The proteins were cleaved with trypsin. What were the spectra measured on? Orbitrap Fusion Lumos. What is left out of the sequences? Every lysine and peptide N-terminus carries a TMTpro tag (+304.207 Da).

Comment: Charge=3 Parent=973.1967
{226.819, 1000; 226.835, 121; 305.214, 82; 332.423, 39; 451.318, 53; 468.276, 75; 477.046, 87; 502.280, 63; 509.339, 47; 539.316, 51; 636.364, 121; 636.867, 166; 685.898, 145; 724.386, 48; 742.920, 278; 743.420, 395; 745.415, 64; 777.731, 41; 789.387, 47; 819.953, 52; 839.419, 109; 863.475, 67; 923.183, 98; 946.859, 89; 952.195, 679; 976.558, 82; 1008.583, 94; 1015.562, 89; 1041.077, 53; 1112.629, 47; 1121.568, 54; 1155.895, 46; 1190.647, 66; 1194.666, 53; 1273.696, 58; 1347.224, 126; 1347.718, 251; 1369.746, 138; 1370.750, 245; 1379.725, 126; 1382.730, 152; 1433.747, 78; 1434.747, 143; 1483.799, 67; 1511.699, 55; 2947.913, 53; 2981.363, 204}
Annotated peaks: b8²⁺ isotope at 743.420 | b8²⁺ at 742.920 | b6²⁺ isotope at 636.867 | b7²⁺ at 685.898 | y13-CH4SO at 1369.746 | b6²⁺ at 636.364 | b5 at 839.419 | y9-CH4SO at 1015.562 | b13²⁺ at 976.558 | whole tag at 305.214 | y13 at 1433.747 | b1 at 468.276 | y14-CH4SO at 1483.799 | b11²⁺ at 863.475 | y4-CH4SO at 502.280 | b10²⁺ at 819.953 | b2 at 539.316 | y7-CH4SO at 789.387
Shortlist:
1) YAGQDKVNPGSIILSAEMM(ox)LR	0.55
2) YAGQDKVNPGSIILSAEM(ox)MLR	0.40
These differ only in where the modification sits.
Measured neutral mass: 2916.568 Da